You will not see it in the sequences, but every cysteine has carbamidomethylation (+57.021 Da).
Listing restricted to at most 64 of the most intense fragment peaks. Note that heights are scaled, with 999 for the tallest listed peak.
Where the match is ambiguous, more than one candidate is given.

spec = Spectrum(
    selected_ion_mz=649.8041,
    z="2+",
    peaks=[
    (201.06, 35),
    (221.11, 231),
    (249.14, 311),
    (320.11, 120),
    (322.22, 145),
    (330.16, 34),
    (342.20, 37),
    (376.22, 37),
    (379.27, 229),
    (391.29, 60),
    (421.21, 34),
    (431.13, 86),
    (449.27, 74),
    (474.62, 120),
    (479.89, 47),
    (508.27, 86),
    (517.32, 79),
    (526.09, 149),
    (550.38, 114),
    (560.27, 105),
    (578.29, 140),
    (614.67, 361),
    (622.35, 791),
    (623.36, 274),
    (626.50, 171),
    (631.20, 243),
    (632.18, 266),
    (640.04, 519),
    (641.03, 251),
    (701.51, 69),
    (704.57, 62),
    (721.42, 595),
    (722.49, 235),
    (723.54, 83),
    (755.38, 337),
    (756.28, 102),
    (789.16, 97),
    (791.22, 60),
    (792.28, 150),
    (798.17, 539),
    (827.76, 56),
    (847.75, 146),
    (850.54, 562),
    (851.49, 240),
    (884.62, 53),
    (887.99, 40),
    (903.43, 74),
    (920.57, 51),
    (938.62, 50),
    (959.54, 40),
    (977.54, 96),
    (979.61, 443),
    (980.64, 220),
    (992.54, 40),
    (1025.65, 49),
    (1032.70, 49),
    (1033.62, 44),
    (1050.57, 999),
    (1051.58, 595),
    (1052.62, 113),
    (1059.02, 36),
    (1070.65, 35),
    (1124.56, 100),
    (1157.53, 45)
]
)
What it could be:
#1 TFAEEVNEGFR, 99%
Modifications: none; Error: -0.2 ppm; Share of listed intensity explained: 60%; Cleavages seen: 9 of 10; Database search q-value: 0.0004; Measured neutral mass: 1297.594 Da
Identified fragments:
- 322.22: y2+
- 379.27: y3+
- 508.27: y4+
- 622.35: y5+
- 721.42: y6+
- 850.54: y7+
- 979.61: y8+
- 1050.57: y9+
- 526.09: y9++
- 249.14: b2+
- 320.11: b3+
- 449.27: b4+
- 578.29: b5+
- 920.57: b8+
- 977.54: b9+
- 1124.56: b10+
- 431.13: b4-H2O+
- 560.27: b5-H2O+
- 903.43: b8-NH3+
- 959.54: b9-H2O+
- 221.11: a2+
- 421.21: a4+
- 623.36: y5+ M+1
- 722.49: y6+ M+1
- 851.49: y7+ M+1
- 980.64: y8+ M+1
- 1051.58: y9+ M+1

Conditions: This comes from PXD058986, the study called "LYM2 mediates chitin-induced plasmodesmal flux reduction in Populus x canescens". Material from Populus tremula x Populus alba was analysed. Sample conditions: strain: INRA 717-1B4; material: leaf; extract: chitin bead affinity pull-down, SDS-PAGE gel slice in-gel tryptic digest. The proteins had been digested by trypsin. Instrument of acquisition: LTQ Orbitrap Velos. Fragment masses are of low resolution, good to about 0.5 m/z.